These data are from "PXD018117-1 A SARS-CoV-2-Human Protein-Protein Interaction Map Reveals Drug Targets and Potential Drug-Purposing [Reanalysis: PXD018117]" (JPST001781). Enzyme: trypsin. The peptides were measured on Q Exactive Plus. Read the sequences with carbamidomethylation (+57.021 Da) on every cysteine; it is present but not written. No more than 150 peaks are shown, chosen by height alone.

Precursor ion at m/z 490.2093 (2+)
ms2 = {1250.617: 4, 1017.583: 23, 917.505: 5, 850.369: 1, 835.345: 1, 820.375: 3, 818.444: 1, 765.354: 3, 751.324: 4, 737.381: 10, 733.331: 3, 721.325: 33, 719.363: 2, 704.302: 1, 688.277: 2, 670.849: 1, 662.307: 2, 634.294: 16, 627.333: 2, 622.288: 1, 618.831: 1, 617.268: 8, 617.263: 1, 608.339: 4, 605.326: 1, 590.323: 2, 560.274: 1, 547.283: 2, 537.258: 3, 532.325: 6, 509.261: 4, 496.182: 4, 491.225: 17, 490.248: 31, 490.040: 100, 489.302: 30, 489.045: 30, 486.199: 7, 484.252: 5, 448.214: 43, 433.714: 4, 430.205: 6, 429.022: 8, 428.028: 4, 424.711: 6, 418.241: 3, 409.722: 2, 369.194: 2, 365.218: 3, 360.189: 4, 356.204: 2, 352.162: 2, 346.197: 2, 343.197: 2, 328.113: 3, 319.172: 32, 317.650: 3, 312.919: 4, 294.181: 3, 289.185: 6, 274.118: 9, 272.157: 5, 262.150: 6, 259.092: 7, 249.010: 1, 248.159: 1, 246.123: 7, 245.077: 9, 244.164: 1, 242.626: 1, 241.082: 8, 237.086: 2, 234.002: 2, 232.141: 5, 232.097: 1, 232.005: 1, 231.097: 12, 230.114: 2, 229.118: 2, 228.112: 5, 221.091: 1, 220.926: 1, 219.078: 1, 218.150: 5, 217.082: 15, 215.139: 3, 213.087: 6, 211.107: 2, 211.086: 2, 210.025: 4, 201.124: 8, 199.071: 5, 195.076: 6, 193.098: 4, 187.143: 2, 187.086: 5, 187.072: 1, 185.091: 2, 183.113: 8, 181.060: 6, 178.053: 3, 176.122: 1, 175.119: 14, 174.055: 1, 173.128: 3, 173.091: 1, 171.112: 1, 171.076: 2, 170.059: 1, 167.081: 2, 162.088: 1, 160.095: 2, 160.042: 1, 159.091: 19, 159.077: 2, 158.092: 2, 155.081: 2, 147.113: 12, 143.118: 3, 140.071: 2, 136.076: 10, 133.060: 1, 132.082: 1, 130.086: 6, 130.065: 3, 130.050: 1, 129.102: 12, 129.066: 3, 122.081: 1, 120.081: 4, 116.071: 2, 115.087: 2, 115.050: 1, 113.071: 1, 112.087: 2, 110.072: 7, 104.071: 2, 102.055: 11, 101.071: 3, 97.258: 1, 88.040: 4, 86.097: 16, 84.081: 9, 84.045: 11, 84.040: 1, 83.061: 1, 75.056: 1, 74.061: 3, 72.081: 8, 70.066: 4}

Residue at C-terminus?
Residue: arginine (R).

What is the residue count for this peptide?
Residues: 8.

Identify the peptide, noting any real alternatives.
1. EESWESGR, near certain

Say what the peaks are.
* 175.119 = y1
* 232.141 = y2
* 319.172 = y3
* 448.214 = y4
* 634.294 = y5
* 317.650 = y5++
* 721.325 = y6
* 850.369 = y7
* 259.092 = b2
* 158.092 = y1-NH3
* 430.205 = y4-H2O
* 617.268 = y5-NH3
* 704.302 = y6-NH3
* 352.162 = y6-H2O++
* 241.082 = b2-H2O
* 328.113 = b3-H2O
* 102.055 = a1
* 231.097 = a2
* 84.045 = E-H2O immonium
* 112.087 = R-NH3 immonium
* 159.091 = W immonium
* 160.095 = W immonium isotope
* 176.122 = y1 isotope

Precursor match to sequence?
The calculated m/z is 490.2094, so the error is -0.2 ppm.